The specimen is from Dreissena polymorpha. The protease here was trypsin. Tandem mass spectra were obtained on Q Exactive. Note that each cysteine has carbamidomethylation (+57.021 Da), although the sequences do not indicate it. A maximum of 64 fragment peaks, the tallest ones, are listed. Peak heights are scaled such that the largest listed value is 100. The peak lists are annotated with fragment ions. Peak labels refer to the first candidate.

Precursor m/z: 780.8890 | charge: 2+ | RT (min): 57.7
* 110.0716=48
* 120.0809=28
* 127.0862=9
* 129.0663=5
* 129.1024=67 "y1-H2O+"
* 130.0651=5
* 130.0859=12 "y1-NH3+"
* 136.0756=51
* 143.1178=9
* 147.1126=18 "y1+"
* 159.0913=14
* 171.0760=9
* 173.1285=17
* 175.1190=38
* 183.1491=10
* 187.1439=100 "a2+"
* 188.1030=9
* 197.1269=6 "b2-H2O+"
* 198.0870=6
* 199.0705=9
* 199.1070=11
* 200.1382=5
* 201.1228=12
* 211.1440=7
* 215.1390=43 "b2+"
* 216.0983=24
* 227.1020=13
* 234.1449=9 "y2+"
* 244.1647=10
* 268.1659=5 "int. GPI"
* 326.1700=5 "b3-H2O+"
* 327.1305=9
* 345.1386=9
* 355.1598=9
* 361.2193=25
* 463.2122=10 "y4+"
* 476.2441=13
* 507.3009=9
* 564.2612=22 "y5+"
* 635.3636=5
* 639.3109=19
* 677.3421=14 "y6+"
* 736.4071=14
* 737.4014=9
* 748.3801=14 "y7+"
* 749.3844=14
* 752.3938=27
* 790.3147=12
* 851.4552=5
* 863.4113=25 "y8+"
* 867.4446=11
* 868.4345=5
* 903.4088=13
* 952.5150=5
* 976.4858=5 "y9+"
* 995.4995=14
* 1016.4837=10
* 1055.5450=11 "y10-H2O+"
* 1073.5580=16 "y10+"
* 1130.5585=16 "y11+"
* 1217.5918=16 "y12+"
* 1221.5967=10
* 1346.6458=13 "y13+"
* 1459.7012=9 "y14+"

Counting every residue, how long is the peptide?
It has 15 residues.

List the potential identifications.
TIESGPIDALTNDSK (99%)
Likely also present: SLYEHCIITPEQMTQGFKR (3+, m/z 780.05): y1+ 175.1190, b2+ 201.1228, y4+ 507.3009, y5+ 635.3636, y6+ 736.4071, b6+ 790.3147, y7+ 867.4446, y8+ 995.4995, b8+ 1016.4837, y10+ 1221.5967